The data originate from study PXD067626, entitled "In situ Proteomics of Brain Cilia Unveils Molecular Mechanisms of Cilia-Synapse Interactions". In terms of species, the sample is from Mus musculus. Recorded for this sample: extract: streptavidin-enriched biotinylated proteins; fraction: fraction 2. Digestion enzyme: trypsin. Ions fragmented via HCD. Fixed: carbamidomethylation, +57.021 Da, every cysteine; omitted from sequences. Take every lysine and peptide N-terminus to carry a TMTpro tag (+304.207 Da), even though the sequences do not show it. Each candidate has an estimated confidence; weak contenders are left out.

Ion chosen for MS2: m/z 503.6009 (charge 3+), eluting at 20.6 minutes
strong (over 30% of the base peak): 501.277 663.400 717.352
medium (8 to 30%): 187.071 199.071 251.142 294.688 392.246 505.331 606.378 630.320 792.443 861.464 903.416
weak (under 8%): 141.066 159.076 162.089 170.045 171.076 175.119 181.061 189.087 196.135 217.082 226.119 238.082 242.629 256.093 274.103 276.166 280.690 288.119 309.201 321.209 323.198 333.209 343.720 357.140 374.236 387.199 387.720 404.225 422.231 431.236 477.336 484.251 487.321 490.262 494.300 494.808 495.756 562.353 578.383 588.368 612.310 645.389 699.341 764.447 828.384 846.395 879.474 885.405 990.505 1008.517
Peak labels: {"175.119": "y1", "276.166": "y2", "404.225": "y3", "501.277": "y4", "251.142": "y4(2+)", "630.320": "y5", "717.352": "y6", "846.395": "y7", "903.416": "y8", "392.246": "b1", "505.331": "b2", "606.378": "b3", "663.400": "b4", "792.443": "b5", "879.474": "b6", "1008.517": "b7", "387.199": "y3-17", "484.251": "y4-17", "242.629": "y4-17(2+)", "612.310": "y5-18", "699.341": "y6-18", "828.384": "y7-18", "885.405": "y8-18", "487.321": "b2-18", "588.368": "b3-18", "645.389": "b4-18", "861.464": "b6-18", "990.505": "b7-18", "477.336": "a2", "578.383": "a3", "764.447": "a5", "141.066": "int. TG-18", "159.076": "int. TG", "187.071": "int. GE", "189.087": "int. ES-28", "199.071": "int. ES-18", "217.082": "int. ES", "226.119": "int. PQ", "256.093": "int. GES-18", "274.103": "int. GES", "288.119": "int. TGE"}
Top candidate: SLTGESEPQTR
Reliability: 99%
PTMs: only the fixed ones
Elemental formula: C56[13C]7H106N16[15N]2O24
Monoisotopic mass: 1507.7803 Da
Error: +0.4 ppm
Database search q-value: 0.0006
Measured neutral mass: 1507.781 Da
Residues whose order the peaks leave open: none